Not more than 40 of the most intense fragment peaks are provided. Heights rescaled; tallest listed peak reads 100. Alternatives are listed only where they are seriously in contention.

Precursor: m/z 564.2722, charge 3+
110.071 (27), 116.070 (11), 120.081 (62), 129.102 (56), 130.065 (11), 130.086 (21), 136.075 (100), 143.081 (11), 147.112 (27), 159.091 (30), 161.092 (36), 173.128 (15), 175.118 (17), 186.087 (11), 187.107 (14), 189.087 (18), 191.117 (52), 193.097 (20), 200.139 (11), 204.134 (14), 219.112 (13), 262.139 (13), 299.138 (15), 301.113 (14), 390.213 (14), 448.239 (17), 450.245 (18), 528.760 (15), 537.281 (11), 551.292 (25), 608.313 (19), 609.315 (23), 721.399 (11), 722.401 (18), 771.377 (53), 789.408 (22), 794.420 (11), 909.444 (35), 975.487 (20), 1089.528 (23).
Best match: TSDANINWNNLK(cm)DK - moderate
Precursor neutral mass: 1689.795 Da
Annotated peaks: 129.102 (y1-H2O) | 161.092 (a2) | 159.091 (imm(W)) | 147.112 (y1) | 1089.528 (y8) | 789.408 (y6) | 130.086 (y1-NH3) | 975.487 (y7) | 189.087 (b2) | 448.239 (y3) | 301.113 (int(DAN)) | 262.139 (y2)

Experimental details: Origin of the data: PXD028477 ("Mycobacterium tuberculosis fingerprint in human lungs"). Species listed for the study: Homo sapiens and Mycobacterium tuberculosis H37Rv. Sample details: material: exhaled breath condensate; extract: total protein, trypsin digest. Enzyme: trypsin. Instrument used: Q Exactive HF-X.